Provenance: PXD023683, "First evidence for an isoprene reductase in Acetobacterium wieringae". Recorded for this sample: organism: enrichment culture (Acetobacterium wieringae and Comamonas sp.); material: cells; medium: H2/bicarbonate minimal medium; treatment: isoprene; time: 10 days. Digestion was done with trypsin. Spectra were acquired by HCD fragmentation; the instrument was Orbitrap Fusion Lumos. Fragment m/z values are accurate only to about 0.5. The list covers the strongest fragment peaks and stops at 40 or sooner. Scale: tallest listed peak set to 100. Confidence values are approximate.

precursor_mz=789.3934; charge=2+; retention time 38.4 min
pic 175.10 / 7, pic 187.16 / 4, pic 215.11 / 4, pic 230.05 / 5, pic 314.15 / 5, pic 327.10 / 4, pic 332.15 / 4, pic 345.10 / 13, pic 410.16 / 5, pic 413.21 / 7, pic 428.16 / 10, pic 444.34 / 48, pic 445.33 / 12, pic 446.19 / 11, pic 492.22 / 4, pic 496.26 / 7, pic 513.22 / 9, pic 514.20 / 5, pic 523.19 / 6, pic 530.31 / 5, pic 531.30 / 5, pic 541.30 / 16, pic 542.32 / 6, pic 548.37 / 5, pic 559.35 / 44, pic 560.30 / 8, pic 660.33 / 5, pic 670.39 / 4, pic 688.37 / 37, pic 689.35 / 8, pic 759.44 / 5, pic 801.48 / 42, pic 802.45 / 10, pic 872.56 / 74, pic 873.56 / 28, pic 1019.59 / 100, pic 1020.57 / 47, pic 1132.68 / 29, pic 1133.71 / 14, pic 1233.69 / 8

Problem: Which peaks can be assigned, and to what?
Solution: 175.10: y1; 444.34: y4; 559.35: y5; 688.37: y6; 801.48: y7; 872.56: y8; 1019.59: y9; 1132.68: y10; 1233.69: y11; 230.05: b3; 345.10: b4; 446.19: b5; 670.39: y6-18; 327.10: b4-18; 428.16: b5-18; 759.44: b8-18; 541.30: b6-18 or y5-18; 445.33: y4 isotope; 560.30: y5 isotope; 689.35: y6 isotope; 802.45: y7 isotope; 873.56: y8 isotope; 1020.57: y9 isotope; 1133.71: y10 isotope

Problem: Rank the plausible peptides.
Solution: GGDDTLFALEDGIVR (99%)

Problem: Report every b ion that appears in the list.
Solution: b3, b4 and b5.

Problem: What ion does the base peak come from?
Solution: Ion: y9. m/z: 1019.59. Corresponds to the last 9 residues (FALEDGIVR), charge 1+.

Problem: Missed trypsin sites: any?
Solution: No missed cleavages.

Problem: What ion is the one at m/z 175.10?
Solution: m/z 175.10: y1, the last residue (R), charge 1+.